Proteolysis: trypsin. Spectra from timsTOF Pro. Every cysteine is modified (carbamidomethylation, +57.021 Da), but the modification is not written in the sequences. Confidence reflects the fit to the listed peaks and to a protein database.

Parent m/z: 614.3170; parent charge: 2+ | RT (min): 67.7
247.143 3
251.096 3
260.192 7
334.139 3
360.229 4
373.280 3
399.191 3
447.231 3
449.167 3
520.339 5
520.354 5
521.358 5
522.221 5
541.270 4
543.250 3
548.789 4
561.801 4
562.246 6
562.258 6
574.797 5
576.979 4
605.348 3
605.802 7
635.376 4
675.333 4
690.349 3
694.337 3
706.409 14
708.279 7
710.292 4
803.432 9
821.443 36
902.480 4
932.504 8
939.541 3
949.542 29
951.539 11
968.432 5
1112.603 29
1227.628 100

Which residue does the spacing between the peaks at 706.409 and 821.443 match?
The difference is 115.034, which corresponds to aspartate (D), residue mass 115.027.

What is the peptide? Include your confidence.
DYKDADFLLK (near certain)

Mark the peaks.
* 260.19 = y2 +LK
* 373.28 = y3 +L
* 520.35 = y4 +F
* 635.38 = y5 +D
* 706.41 = y6 +A
* 821.44 = y7 +D
* 949.54 = y8 +K
* 1112.60 = y9 +Y
* 522.22 = b4
* 708.28 = b6 +AD
* 968.43 = b8 +FL
* 541.27 = b9++ +L
* 803.43 = y7-H2O
* 932.50 = y8-NH3
* 605.80 = parent-NH3++
* 1227.63 = parent
* 334.14 = internal ADF
* 449.17 = internal DADF